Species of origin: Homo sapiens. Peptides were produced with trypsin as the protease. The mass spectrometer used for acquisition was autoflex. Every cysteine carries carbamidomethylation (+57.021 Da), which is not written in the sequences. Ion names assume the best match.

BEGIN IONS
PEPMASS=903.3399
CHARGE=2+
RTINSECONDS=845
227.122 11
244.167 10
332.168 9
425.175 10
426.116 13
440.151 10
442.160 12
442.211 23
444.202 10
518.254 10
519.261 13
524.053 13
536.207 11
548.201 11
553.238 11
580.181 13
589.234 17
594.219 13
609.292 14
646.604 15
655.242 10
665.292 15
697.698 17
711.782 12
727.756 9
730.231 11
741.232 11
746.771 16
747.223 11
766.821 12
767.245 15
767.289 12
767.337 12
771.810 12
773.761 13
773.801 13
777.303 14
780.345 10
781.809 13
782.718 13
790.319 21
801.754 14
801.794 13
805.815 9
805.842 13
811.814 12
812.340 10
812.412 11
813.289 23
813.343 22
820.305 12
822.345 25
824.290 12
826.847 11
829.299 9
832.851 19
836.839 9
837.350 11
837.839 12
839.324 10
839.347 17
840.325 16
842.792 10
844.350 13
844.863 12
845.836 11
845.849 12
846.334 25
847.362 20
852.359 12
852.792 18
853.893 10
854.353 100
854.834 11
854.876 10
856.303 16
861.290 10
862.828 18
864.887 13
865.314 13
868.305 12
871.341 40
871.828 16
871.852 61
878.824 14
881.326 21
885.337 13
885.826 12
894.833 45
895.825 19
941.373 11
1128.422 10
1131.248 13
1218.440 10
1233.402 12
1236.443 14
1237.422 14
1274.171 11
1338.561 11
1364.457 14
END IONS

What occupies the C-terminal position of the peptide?
R, that is, arginine.

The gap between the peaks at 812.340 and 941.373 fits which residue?
The difference is 129.033, which corresponds to glutamate (E), residue mass 129.043.

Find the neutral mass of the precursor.
1804.665 Da, from (m/z − 1.00728) × 2.

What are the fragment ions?
518.254 is y4; 665.292 is y5 +M[Oxidation]; 812.340 is y6 +M[Oxidation]; 941.373 is y7 +E; 1236.443 is y9 +S[Phospho]Q; 746.771 is y11++ +QQ; 839.324 is y13++ +GQ; 442.211 is b5; 865.314 is b8 +QS[Phospho]Q; 1218.440 is y9-H2O; 801.794 is y12-H2O++; 790.319 is y13-H3PO4++; 425.175 is b5-NH3; 553.238 is b6-NH3; 767.337 is b8-H3PO4; 854.353 is parent-H3PO4++; 894.833 is parent-NH3++

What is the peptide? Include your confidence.
GAGQQQS[Phospho]QEM[Oxidation]M[Oxidation]EVDR
Confidence: 0.99

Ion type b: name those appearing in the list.
b5 and b8.

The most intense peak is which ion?
m/z 854.353 is assigned as parent-H3PO4++, that is, the whole peptide after loss of phosphoric acid.

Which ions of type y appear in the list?
y4, y5, y6, y7, y9, y11 and y13.